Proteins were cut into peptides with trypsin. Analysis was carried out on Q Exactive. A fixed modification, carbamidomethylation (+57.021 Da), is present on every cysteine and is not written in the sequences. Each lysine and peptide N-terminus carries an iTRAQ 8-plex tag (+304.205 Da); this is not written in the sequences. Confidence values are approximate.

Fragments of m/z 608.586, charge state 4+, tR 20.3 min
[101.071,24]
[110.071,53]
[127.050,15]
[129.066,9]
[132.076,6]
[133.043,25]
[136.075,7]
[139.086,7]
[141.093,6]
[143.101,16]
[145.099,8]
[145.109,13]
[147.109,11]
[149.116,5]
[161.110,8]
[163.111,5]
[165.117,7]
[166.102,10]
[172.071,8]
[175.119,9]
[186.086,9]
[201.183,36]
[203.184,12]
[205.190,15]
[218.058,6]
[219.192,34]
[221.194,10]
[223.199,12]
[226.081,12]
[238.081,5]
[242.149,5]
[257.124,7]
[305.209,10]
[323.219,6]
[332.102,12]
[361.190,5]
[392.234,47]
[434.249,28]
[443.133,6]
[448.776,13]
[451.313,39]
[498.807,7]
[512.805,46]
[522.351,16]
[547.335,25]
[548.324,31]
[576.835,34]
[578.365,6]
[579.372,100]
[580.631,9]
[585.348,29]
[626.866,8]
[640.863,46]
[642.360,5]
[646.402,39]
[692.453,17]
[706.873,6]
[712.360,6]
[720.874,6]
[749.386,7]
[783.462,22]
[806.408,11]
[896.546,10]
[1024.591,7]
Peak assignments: 101.071 [imm Q], 110.071 [imm H], 129.066 [int(AG)], 133.043 [imm C(cam)], 172.071 [int(GN)], 186.086 [int(GQ)], 218.058 [int(CG)], 242.149 [int(IQ)], 257.124 [int(QAG)], 305.209 [tag ion], 332.102 [int(CGN)], 392.234 [b4^2], 434.249 [b1], 448.776 [b5^2], 451.313 [y1], 512.805 [b6^2], 522.351 [y2], 547.335 [b2], 548.324 [b7^2], 576.835 [b8^2], 579.372 [y3], 640.863 [b9^2], 646.402 [b3], 692.453 [y4], 712.360 [b10-17^2], 720.874 [b10^2], 749.386 [b11^2], 783.462 [b4], 806.408 [b12^2], 896.546 [b5], 1024.591 [b6]
First choice: EIVHIQAGQCGNQIGAK
Posterior probability: 50%
Could also be: EIVHLQAGQCGNQIGAK 50%